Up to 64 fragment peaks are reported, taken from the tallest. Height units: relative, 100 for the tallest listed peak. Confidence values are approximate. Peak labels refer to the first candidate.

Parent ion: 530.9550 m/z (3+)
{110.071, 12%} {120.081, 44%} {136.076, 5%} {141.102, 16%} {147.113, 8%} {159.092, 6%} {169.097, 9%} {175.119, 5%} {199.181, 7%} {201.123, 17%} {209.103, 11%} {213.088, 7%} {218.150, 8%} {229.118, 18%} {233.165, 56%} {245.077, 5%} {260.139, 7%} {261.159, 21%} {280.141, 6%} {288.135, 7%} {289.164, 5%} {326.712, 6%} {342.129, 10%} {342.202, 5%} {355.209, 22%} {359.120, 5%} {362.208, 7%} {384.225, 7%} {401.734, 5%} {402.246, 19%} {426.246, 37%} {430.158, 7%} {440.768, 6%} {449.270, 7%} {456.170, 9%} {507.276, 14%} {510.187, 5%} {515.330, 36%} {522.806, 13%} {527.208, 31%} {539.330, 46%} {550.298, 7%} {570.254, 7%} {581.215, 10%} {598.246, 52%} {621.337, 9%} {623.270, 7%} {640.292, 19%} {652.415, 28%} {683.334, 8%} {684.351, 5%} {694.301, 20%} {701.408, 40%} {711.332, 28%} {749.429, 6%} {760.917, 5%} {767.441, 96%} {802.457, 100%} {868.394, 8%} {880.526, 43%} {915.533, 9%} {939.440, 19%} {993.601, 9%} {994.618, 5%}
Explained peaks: y1 = 147.113; y2 = 218.150; y3 = 355.209; y4 = 426.246; y5 = 539.330; y6 = 652.415; y6 2+ = 326.712; y7 = 767.441; y7 2+ = 384.225; y8 = 880.526; y8 2+ = 440.768; y9 = 993.601; y14 3+ = 507.276; b2 = 169.097; b5 = 527.208; b6 = 598.246; b7 = 711.332; b9 = 939.440; y2-NH3 = 201.123; y7-H2O = 749.429; b5-NH3 = 510.187; b6-NH3 = 581.215; b7-NH3 = 694.301; a2 = 141.102; a6 = 570.254; a7 = 683.334; internal-AH = 209.103; internal-PD = 213.088; internal-ID = 229.118; internal-DE = 245.077; internal-AHA = 280.141; internal-PDE = 342.129; internal-LID = 342.202; internal-DEN = 359.120; internal-DENA = 430.158; internal-PDEN = 456.170; internal-PDENAL = 640.292; H immonium = 110.071
Top candidate: APDENALIDLLAHAK (prob. 0.99)
Mods: none; Theoretical neutral mass: 1589.8413 Da; Matched intensity: 60%; Backbone bonds with an ion: 12 of 14; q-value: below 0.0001
Further peaks fit a co-eluting peptide: FLTWLLNR (2+, m/z 531.81): y1 = 175.119; b2 = 261.159; y2 = 289.164; b3 = 362.208; y3 = 402.246; y4 = 515.330; y5 = 701.408; y6 = 802.457

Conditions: The sample is from Scophthalmus maximus. Recorded for this sample: material: liver lipid droplets; time: 48 hours post-injection; treatment: PBS injection (control). Peptides were generated by digestion with trypsin. Fragmentation by HCD; spectra measured on Q Exactive HF.